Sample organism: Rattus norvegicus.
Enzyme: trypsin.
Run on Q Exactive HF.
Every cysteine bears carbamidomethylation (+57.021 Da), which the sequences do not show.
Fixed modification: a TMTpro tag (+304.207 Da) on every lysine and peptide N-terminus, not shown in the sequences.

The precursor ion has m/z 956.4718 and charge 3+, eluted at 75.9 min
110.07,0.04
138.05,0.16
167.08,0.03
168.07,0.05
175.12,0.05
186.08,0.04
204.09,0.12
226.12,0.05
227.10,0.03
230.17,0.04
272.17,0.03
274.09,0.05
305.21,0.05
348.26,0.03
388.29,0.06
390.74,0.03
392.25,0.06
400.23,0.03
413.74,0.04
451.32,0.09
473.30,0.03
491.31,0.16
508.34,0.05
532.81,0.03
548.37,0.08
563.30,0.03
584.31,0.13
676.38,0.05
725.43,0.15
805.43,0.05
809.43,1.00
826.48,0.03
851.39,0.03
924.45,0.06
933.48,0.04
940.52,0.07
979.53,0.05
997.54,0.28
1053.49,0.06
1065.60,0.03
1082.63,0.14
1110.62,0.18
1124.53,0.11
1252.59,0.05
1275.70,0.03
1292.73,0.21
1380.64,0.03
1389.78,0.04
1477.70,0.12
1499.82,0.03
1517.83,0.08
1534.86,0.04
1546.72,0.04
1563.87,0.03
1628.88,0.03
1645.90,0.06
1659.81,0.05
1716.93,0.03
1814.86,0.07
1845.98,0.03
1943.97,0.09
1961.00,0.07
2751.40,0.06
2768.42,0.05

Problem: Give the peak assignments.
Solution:
ion	m/z
y1 +R	175.12
y3 +PQ	400.23
y5 +PS	584.31
y8 +PGA	809.43
y9 +D	924.45
y10 +E	1053.49
y11 +A	1124.53
y12 +Q	1252.59
y13 +Q	1380.64
y14 +P	1477.70
b1 +S	392.25
b2 +V	491.31
b4 +PH	725.43
b5 +T	826.48
b5++	413.74
b6 +N	940.52
b7 +G	997.54
b8 +L	1110.62
y15-H3PO4	1546.72
y16-H3PO4	1659.81
b2-H2O	473.30
b7-H2O	979.53
b10-H3PO4	1292.73
b11-H3PO4	1389.78
b12-H3PO4	1517.83
b13-H3PO4	1645.90
b14-H3PO4	1716.93
b15-H3PO4	1845.98
b16-H3PO4	1961.00
a8	1082.63
internal PQ	226.12
immonium H	110.07
tag ion	305.21

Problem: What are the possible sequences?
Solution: {"SVPHTNGLLS[Phospho]PQQAEDPGAPSPQR": 0.99}

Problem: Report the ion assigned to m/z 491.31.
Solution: Ion: b2. m/z: 491.31. Corresponds to the first 2 residues (SV), charge 1+.

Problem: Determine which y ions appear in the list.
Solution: y1, y3, y5, y8, y9, y10, y11, y12, y13 and y14.